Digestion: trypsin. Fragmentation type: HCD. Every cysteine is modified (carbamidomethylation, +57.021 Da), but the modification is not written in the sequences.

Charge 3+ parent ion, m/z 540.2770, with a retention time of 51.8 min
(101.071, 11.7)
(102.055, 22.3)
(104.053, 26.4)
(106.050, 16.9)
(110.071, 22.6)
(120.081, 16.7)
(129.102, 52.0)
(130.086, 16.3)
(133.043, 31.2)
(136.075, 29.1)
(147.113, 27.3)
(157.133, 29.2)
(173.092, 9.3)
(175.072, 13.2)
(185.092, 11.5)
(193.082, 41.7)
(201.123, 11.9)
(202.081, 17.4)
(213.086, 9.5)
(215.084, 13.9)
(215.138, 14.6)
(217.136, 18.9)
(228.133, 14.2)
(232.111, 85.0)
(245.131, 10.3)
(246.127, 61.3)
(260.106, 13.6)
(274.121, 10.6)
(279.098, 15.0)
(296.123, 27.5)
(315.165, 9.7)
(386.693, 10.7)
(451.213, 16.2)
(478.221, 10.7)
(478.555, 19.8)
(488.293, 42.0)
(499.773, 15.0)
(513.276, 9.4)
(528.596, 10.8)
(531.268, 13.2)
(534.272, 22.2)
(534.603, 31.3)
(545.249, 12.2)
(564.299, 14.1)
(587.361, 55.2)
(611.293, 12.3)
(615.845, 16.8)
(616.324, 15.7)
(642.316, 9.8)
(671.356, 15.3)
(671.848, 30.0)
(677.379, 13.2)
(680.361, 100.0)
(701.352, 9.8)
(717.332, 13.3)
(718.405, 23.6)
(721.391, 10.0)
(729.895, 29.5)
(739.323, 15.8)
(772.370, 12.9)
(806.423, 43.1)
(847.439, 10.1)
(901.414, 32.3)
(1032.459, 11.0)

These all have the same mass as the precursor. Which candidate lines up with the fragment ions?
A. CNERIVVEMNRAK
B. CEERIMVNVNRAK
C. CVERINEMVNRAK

Answer: C
Totals of matched b and y ions: 7 for A, 6 for B and 15 for C.

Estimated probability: 99%
Peaks accounted for:
- 147.11: y1+
- 488.29: y4+
- 587.36: y5+
- 718.41: y6+
- 847.44: y7+
- 615.85: y10++
- 680.36: y11++
- 729.90: y12++
- 260.11: b2+
- 545.25: b4+
- 772.37: b6+
- 386.69: b6++
- 901.41: b7+
- 451.21: b7++
- 1032.46: b8+
- 129.10: y1-H2O+
- 130.09: y1-NH3+
- 201.12: y2-NH3+
- 671.36: y11-H2O++
- 671.85: y11-NH3++
- 133.04: a1+
- 232.11: a2+
- 534.27: parent-H2O+++
- 534.60: parent-NH3+++
- 228.13: IN internal
- 513.28: ERIN internal
- 102.06: immonium E
- 104.05: immonium M